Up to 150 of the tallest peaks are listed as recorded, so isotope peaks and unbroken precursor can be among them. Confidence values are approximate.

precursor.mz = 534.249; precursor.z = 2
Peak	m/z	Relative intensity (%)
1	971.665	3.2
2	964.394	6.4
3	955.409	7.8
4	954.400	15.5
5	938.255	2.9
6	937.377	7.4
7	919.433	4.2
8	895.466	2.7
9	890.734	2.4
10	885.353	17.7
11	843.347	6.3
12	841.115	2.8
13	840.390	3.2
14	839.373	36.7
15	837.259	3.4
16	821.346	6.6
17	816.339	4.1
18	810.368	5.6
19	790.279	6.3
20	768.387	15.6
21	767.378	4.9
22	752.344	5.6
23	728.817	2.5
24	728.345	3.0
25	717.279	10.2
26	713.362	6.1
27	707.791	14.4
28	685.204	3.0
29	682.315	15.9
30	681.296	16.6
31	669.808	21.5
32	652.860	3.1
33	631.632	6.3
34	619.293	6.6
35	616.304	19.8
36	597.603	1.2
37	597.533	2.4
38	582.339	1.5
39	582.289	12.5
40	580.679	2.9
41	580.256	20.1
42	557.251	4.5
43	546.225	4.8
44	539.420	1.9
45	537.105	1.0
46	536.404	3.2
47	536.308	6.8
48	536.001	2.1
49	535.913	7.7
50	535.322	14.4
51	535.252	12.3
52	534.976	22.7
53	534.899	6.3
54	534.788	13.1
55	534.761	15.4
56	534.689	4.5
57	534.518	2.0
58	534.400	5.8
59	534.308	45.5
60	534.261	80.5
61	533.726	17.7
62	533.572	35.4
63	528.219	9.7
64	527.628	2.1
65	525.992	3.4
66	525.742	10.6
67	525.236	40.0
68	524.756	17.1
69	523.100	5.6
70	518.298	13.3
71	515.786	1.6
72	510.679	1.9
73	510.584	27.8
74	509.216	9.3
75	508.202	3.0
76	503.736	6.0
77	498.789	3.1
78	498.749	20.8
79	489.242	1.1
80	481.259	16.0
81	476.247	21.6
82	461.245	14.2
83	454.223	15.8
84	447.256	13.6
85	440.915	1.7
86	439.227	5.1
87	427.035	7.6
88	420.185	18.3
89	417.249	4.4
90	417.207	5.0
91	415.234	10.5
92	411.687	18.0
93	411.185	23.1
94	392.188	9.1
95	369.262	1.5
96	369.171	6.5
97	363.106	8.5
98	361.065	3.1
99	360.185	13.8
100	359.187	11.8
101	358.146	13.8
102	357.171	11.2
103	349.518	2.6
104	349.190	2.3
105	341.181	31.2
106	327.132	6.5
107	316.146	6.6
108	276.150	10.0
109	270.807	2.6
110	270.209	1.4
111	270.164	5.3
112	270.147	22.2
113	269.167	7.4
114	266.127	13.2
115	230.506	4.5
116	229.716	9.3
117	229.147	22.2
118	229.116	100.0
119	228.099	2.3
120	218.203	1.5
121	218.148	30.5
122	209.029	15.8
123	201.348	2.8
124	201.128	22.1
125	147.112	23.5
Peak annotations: y1 at 147.112, y2 at 218.148, b2 at 229.116, b3 at 316.146, y3 at 349.190, b4-H2O at 369.171, y8-H2O(2+) at 411.185, y8-H2O(2+) M+1 at 411.687, y8(2+) at 420.185, y4 at 509.216, precursor-H2O(2+) at 525.236, precursor-H2O(2+) M+1 at 525.742, y5 at 580.256, y6 at 681.296, y7 at 752.344, y8-H2O at 821.346, y8 at 839.373, y9-NH3 at 937.377, y9 at 954.400, y9 M+1 at 955.409
Candidate: LDSATAC[Carbamidomethyl]MAK (0.99)
Mods: carbamidomethylation on C7 | Bond coverage: 9 of 9 | Measured neutral mass: 1066.483 Da | Residues whose order the peaks leave open: none

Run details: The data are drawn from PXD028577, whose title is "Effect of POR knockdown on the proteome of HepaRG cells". The sample originates from Homo sapiens. The sample: strain: HepaRG; material: differentiated HepaRG cells; genotype: vector control. Digestion enzyme: trypsin. Note that the instrument was 6550 iFunnel Q-TOF LC/MS.